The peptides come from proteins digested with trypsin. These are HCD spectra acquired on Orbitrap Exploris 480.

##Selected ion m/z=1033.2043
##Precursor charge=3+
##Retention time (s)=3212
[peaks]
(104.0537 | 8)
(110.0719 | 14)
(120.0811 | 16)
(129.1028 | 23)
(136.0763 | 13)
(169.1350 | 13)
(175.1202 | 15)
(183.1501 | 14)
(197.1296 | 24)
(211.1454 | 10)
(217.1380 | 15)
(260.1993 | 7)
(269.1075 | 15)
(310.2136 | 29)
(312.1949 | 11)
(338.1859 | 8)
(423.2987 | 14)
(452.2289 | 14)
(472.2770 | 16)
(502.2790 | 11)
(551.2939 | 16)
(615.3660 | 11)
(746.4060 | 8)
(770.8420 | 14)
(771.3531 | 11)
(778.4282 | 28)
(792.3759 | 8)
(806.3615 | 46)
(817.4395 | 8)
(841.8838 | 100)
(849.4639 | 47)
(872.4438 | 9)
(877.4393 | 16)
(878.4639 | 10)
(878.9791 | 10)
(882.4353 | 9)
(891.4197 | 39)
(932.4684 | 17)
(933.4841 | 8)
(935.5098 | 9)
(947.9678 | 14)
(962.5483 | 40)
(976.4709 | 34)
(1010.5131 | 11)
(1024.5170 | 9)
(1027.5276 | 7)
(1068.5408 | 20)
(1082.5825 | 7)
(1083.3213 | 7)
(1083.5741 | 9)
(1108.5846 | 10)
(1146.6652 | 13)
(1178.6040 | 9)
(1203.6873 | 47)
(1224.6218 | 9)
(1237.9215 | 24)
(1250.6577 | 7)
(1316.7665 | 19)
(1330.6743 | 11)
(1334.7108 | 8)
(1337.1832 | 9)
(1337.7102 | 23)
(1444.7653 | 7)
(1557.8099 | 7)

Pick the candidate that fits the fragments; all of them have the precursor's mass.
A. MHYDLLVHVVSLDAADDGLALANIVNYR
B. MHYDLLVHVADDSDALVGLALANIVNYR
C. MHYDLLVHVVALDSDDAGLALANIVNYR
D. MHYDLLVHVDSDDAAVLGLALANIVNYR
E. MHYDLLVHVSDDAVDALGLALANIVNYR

D. Looking at matched b and y ions, we get 14 for A, 16 for B, 14 for C, 19 for D and 16 for E.

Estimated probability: 99%
What each peak is: imm M = 104.0537 | imm H = 110.0719 | imm Y = 136.0763 | y1 = 175.1202 | b2 = 269.1075 | y2 = 338.1859 | y3 = 452.2289 | y4 = 551.2939 | b13^2 = 770.8420 | y6 = 778.4282 | b14^2 = 806.3615 | b15^2 = 841.8838 | y7 = 849.4639 | b7 = 872.4438 | b16^2 = 891.4197 | b17^2 = 947.9678 | y8 = 962.5483 | b18^2 = 976.4709 | precursor-NH3^3 = 1027.5276 | b20^2 = 1068.5408 | b9 = 1108.5846 | y10 = 1146.6652 | y11 = 1203.6873 | y12 = 1316.7665